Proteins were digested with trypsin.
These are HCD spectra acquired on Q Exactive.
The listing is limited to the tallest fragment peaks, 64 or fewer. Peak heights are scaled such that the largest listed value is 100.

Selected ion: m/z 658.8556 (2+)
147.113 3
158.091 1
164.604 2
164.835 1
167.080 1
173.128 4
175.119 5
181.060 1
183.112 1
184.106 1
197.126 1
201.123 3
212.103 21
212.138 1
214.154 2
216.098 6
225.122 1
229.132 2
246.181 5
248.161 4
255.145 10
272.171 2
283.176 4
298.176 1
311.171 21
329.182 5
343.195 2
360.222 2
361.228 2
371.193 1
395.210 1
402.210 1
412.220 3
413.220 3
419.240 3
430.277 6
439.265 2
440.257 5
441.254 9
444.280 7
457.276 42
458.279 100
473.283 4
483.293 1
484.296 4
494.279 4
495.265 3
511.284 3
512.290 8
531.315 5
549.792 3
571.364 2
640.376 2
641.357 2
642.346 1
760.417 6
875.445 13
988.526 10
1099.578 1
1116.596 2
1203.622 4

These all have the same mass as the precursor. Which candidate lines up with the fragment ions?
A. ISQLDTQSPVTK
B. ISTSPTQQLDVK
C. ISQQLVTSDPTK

A fits best.

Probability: 99%
Assigned peaks: 147.113: y1 | 248.161: y2 | 444.280: y4 | 531.315: y5 | 760.417: y7 | 875.445: y8 | 988.526: y9 | 1116.596: y10 | 1203.622: y11 | 201.123: b2 | 329.182: b3 | 641.357: y6-H2O | 642.346: y6-NH3 | 549.792: y10-H2O^2+ | 183.112: b2-H2O | 311.171: b3-H2O | 173.128: a2 | 298.176: int. PVT | 412.220: int. QSPV